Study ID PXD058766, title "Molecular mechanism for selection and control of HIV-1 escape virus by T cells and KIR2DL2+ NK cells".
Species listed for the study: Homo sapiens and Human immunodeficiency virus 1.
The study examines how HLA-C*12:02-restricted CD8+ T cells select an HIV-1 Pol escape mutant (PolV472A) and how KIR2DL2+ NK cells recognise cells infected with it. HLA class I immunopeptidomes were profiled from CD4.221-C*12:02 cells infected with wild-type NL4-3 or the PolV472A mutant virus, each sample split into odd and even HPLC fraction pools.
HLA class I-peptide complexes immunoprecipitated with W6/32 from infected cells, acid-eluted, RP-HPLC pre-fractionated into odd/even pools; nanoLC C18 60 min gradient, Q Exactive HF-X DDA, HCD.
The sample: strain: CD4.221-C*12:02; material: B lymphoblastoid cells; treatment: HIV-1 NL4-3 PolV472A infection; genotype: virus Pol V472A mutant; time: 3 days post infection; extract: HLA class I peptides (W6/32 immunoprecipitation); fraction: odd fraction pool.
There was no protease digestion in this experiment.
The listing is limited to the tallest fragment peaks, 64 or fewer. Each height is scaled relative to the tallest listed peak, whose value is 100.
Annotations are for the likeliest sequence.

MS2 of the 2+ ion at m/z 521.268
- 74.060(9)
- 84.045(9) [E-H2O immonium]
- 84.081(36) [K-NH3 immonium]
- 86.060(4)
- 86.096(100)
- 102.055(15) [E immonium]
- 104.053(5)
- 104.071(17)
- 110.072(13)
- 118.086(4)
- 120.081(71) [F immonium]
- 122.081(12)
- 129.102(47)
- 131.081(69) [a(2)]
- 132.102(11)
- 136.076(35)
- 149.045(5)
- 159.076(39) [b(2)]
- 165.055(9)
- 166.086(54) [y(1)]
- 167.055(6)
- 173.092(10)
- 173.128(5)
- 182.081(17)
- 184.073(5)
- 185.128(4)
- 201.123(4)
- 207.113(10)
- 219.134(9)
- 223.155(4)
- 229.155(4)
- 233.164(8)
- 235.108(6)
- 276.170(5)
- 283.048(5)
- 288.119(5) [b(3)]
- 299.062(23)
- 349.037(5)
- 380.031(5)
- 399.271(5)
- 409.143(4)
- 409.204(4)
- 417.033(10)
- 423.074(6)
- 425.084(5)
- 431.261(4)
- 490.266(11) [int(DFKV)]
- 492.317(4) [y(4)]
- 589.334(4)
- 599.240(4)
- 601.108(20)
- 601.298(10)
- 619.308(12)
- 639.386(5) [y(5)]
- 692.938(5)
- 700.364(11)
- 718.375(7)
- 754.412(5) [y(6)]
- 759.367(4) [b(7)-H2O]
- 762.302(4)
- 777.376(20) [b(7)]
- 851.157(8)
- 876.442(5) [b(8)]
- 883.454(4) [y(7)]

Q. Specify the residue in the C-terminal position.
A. F, phenylalanine.

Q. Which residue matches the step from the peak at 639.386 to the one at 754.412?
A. Difference 115.026, in line with aspartate (D) (residue mass 115.027).

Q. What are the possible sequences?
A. SAEDFKVVF
Reliability: 99%

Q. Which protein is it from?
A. Acid-sensing ion channel 1 (ASIC1, P78348, Homo sapiens), residues 180 to 188.

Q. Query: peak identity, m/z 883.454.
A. That's y(7) at m/z 883.454, in other words the last 7 residues (EDFKVVF), charge 1+.